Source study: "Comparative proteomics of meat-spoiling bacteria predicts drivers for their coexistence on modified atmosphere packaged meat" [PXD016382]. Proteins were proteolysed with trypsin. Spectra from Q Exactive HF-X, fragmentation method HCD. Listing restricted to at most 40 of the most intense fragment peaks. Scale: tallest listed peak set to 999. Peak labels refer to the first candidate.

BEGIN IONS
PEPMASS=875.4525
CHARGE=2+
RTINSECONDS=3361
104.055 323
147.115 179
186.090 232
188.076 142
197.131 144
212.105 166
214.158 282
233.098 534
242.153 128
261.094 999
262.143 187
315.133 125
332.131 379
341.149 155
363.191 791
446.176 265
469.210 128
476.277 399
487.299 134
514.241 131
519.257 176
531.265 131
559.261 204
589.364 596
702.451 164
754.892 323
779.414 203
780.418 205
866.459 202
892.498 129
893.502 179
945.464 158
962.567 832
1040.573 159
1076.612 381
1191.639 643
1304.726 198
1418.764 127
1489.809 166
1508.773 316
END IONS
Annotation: 147.115 y1 +K, 262.143 y2 +D, 363.191 y3 +T, 476.277 y4 +I, 589.364 y5 +L, 702.451 y6 +I, 962.567 y8 +PY, 1076.612 y9 +N, 1191.639 y10 +D, 1304.726 y11 +L, 1418.764 y12 +N, 1489.809 y13 +A, 261.094 b2 +ME, 332.131 b3 +A, 446.176 b4 +N, 559.261 b5 +L, 233.098 a2, 531.265 a5, 186.090 internal AN, 212.105 internal NP, 315.133 internal EAN, 487.299 internal PYIL, 104.055 immonium M
Top candidate: MEANLDNPYILITDK, 99%
Modified residues: none
Chemical formula: C77H124N18O26S
Theoretical neutral mass: 1748.8655 Da
Mass error: +14.3 ppm
Cleavages seen: 12 of 14
Order not fixed by the main ion series: M1-E2, P8-Y9